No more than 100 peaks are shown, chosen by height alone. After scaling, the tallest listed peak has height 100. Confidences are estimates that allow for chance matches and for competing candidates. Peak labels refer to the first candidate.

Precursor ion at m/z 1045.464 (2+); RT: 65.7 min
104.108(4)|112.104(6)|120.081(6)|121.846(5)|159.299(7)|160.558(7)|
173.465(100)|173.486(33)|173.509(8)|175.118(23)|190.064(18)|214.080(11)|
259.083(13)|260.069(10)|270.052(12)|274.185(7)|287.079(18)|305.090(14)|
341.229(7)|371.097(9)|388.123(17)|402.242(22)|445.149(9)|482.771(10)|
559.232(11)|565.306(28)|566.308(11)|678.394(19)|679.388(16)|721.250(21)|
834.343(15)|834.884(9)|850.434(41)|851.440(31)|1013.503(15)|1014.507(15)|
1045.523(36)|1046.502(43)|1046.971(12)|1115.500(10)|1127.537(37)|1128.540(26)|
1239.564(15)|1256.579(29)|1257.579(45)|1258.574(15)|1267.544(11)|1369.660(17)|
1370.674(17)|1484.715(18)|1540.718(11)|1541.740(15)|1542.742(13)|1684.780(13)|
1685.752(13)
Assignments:
m/z 175.12: y1 +R
m/z 274.19: y2 +V
m/z 402.24: y3 +Q
m/z 565.31: y4 +Y
m/z 678.39: y5 +I
m/z 850.43: y7 +GD
m/z 1013.50: y8 +Y
m/z 1127.54: y9 +N
m/z 1256.58: y10 +E
m/z 1369.66: y11 +I
m/z 1540.72: y13 +GN
m/z 1684.78: y15 +GS
m/z 305.09: b2 +(cam)-C(cam)S
m/z 721.25: b7
m/z 834.34: b8 +I
m/z 1239.56: y10-NH3
m/z 287.08: b2-H2O
m/z 388.12: b3-H2O
m/z 445.15: b4-H2O
m/z 190.06: a1
m/z 566.31: y4 isotope
m/z 851.44: y7 isotope
m/z 1014.51: y8 isotope
m/z 1128.54: y9 isotope
m/z 1257.58: y10 isotope
m/z 1258.57: y10 2nd isotope
m/z 1370.67: y11 isotope
Candidate peptides:
1) (cam)-C(cam)STGSGNIENYGDIYQVR | 0.75

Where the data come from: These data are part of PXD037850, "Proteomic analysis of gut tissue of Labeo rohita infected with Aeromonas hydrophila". Organism: Labeo rohita. Sample details: material: intestine tissue; treatment: vehicle (PBS injection); time: 48 hours post infection. Proteolysis was carried out with trypsin. Instrument: Orbitrap Fusion; fragmentation: HCD.